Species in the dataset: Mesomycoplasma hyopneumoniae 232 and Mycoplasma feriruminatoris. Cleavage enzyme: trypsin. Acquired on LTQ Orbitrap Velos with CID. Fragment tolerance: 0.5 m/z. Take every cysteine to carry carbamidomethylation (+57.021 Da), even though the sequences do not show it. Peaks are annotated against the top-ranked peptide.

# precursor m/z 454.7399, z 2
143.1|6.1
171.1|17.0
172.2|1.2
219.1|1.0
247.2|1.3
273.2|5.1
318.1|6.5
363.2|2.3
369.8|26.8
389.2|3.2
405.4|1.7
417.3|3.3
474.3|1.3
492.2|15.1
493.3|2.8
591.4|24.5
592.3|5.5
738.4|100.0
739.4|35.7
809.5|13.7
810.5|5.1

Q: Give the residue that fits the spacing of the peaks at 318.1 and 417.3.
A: A residue mass of 99.1, that of valine (V), matches the observed gap of 99.2.

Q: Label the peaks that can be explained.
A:
738.4  y6
739.4  y6+i
369.8  y6^2
591.4  y5
171.1  b2
492.2  y4
809.5  y7
318.1  b3
143.1  a2
592.3  y5+i
810.5  y7+i
417.3  b4
389.2  a4
493.3  y4+i
363.2  y3
474.3  y4-H2O

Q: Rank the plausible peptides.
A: VAFVETDK [firm]